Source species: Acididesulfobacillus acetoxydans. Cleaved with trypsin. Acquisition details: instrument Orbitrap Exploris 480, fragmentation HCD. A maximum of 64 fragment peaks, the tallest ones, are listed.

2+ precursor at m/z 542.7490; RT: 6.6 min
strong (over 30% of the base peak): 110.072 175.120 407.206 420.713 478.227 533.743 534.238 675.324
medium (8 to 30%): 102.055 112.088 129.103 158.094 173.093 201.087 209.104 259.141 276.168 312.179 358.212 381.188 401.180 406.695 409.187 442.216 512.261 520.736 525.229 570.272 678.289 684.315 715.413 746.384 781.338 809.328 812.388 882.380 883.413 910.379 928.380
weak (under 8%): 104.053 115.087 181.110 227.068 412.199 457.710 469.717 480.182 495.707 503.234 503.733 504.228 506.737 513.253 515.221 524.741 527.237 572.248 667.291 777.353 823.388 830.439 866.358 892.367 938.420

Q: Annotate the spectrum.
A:
ion	m/z
p-H2O++	533.74
y6++	420.71
p-NH3++	534.24
y7++	478.23
y1+	175.12
y3+	407.21
b6+	809.33
y5+	684.32
y4+	570.27
b7+	910.38
y2+	276.17
y2-NH3+	259.14
b5+	678.29
y1-NH3+	158.09
a1+	102.06
b3+	401.18
a6+	781.34
imm R-NH3	112.09
a7+	882.38
y5-NH3+	667.29
b7-H2O+	892.37
y6-NH3++	412.20
y7-NH3+	938.42
b4+	515.22
y7-NH3++	469.72
y6-NH3+	823.39
imm M	104.05
b2-H2O+	227.07

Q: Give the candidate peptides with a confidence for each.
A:
1. EDRNYMTR [99%]

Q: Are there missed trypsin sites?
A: After R3; 1 in total.